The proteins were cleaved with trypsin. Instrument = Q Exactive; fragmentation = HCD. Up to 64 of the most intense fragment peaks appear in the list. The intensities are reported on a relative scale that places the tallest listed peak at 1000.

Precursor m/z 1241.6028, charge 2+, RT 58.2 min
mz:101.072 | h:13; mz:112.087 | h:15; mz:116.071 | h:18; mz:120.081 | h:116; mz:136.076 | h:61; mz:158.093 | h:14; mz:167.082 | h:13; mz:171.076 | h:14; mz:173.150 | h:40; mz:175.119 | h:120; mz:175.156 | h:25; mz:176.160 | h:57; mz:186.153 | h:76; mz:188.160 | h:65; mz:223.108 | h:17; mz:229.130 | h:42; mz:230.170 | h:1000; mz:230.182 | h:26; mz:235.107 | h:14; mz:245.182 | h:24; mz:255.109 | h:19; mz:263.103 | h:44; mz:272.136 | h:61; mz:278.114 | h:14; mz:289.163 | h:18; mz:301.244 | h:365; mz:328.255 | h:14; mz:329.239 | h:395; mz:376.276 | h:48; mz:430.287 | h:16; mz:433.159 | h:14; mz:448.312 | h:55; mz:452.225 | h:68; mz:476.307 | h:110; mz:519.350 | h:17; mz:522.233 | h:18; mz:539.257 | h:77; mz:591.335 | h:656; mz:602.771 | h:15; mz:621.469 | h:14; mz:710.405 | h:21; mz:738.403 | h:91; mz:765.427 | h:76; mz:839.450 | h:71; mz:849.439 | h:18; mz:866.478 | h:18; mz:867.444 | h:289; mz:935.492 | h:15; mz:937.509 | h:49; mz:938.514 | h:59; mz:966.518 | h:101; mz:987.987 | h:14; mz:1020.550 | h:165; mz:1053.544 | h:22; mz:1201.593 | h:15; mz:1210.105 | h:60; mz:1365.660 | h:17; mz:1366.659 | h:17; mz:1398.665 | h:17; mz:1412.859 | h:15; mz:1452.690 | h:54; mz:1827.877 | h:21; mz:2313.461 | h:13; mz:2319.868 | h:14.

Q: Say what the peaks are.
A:
  175.119 y1
  289.163 y2
  452.225 y3
  539.257 y4
  765.427 y6
  866.478 y7
  937.509 y8
  329.239 b1
  476.307 b2
  591.335 b3
  738.403 b4
  867.444 b5
  1398.665 b10
  158.093 y1-NH3
  272.136 y2-NH3
  522.233 y4-NH3
  1020.550 y9-CH4SO
  1827.877 y16-CH4SO
  849.439 b5-H2O
  301.244 a1
  448.312 a2
  710.405 a4
  839.450 a5
  235.107 internal FD-CO
  263.103 internal FD
  278.114 internal YN
  112.087 R-NH3 immonium
  120.081 F immonium
  136.076 Y immonium
  230.170 cleaved tag

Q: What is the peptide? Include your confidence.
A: [TMT6plex]-VFDFELSSEDM[Oxidation]ATLLSYNR 99%